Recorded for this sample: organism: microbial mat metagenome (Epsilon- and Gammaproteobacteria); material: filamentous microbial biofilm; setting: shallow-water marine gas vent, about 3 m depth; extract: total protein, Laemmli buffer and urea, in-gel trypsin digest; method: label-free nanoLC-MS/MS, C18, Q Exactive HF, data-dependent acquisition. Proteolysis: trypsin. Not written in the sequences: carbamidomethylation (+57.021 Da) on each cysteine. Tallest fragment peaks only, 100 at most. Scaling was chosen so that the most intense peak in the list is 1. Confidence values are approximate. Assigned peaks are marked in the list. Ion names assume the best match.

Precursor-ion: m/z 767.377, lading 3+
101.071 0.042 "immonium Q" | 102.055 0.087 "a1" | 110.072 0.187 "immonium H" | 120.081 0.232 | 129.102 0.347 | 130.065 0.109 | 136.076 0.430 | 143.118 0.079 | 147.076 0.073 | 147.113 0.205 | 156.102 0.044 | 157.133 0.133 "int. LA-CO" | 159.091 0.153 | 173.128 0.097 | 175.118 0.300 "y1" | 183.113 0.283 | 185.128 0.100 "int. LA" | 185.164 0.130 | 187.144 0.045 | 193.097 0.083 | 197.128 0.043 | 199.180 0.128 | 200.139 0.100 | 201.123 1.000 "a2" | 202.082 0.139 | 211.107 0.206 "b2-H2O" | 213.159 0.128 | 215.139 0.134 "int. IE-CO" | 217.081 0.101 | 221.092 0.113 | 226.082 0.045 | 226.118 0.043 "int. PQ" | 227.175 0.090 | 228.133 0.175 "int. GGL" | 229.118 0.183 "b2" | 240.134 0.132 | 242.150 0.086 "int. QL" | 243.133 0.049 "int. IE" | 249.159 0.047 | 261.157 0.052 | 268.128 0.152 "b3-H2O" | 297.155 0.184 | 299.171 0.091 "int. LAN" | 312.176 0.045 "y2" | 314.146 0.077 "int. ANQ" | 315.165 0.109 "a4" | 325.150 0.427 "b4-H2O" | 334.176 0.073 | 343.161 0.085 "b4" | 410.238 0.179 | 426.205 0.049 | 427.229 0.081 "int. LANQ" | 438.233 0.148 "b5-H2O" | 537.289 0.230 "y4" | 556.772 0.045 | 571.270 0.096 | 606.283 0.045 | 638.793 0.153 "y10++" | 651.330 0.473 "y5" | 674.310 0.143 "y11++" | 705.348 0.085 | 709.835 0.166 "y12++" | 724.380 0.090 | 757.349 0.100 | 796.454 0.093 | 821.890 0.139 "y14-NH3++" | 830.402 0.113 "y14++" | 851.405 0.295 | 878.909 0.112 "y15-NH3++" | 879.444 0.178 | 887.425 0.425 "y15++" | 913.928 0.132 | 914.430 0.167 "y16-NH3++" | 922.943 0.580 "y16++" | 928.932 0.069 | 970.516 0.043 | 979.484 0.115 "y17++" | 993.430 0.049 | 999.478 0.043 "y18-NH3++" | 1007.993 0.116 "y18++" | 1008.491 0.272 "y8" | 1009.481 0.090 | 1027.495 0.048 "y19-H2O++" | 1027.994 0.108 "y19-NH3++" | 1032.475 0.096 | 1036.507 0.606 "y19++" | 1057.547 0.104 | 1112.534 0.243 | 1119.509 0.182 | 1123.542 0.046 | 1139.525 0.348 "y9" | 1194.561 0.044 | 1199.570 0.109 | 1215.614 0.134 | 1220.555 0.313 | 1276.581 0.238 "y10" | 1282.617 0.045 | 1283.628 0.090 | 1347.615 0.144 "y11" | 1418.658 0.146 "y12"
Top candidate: EVGGLANQLAAHMDIENPQHR (99%)
Modifications: none
Elemental formula: C96H154N32O32S
Calculated monoisotopic mass: 2299.1128 Da
Share of listed intensity explained: 57%
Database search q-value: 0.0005
Observed mass: 2299.109 Da
Stretches of unproven order: E1-V2, Q8-L9, D14-E16, P18-Q19